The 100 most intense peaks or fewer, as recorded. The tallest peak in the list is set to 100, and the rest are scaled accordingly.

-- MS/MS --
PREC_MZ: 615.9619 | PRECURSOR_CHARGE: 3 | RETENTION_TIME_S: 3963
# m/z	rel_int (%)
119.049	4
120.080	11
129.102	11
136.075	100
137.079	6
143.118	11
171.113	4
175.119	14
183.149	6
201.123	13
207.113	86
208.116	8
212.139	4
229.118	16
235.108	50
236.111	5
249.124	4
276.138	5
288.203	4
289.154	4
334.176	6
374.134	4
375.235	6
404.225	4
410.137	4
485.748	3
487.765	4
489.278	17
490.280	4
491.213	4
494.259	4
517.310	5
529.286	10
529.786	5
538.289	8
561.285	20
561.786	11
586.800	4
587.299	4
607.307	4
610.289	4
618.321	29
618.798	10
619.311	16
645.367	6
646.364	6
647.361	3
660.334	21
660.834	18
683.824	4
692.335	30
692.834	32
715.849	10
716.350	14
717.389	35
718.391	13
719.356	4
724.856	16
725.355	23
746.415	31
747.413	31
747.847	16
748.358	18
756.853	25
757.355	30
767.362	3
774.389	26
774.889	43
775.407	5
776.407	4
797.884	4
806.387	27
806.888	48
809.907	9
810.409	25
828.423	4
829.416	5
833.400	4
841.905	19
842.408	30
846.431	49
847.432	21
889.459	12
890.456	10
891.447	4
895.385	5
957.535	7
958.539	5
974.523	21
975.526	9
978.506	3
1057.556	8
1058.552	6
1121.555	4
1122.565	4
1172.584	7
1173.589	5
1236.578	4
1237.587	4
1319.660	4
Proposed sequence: YAVEFDM[Oxidation]KEVENSLR
Assignment confidence: high
Chemical formula: C80H124N20O28S
Mass error: +1.3 ppm
Matched intensity: 78%
Cleavages seen: 14 of 14
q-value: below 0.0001
Source protein: ATP-dependent zinc metalloprotease FTSH 12 (KIW84_044279, A0A9D4XHG0)
Fragment matches: 175.12 is y1, 288.20 is y2, 375.24 is y3, 489.28 is y4, 618.32 is y5, 717.39 is y6, 846.43 is y7, 974.52 is y8, 487.77 is y8^2, 1121.56 is y9, 561.29 is y9^2, 1236.58 is y10, 618.80 is y10^2, 692.34 is y11^2, 756.85 is y12^2, 806.39 is y13^2, 841.91 is y14^2, 235.11 is b2, 334.18 is b3, 610.29 is b5, 828.42 is y7-H2O, 529.29 is y9-CH4SO^2, 1172.58 is y10-CH4SO, 586.80 is y10-CH4SO^2, 1319.66 is y11-CH4SO, 660.33 is y11-CH4SO^2, 683.82 is y11-NH3^2, 724.86 is y12-CH4SO^2, 747.85 is y12-H2O^2, 774.39 is y13-CH4SO^2, 809.91 is y14-CH4SO^2, 833.40 is y14-NH3^2, 207.11 is a2, 143.12 is int. AV-CO, 171.11 is int. AV, 201.12 is int. SL, 229.12 is int. VE, 276.14 is int. M[Oxidation]K, 410.14 is int. FDM[Oxidation], 491.21 is int. VEFD, 120.08 is imm(F), 136.08 is imm(Y), 137.08 is imm(Y) iso1, 208.12 is a2 iso1, 236.11 is b2 iso1, 490.28 is y4 iso1, 529.79 is y9-CH4SO^2 iso1, 561.79 is y9^2 iso1, 587.30 is y10-CH4SO^2 iso1, 660.83 is y11-CH4SO^2 iso1, 692.83 is y11^2 iso1, 718.39 is y6 iso1, 725.36 is y12-CH4SO^2 iso1, 757.36 is y12^2 iso1, 774.89 is y13-CH4SO^2 iso1, 806.89 is y13^2 iso1, 842.41 is y14^2 iso1, 847.43 is y7 iso1, 975.53 is y8 iso1, 1122.57 is y9 iso1, 1173.59 is y10-CH4SO iso1, 1237.59 is y10 iso1

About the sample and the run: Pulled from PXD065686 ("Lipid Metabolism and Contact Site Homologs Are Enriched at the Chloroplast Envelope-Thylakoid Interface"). Species: Lathyrus oleraceus. Pea chloroplasts were lysed, and membranes were separated on discontinuous then continuous sucrose gradients. Fractions were TCA-precipitated, gel-loaded and digested in-gel with trypsin. Peptides were run by nano-LC-MS/MS on a CSH C18 column with an Orbitrap Eclipse and searched with Mascot. Sample details: material: chloroplast membrane fraction; extract: sucrose gradient membrane fraction, in-gel tryptic digest. The enzyme used for digestion was trypsin. Run on Orbitrap Eclipse.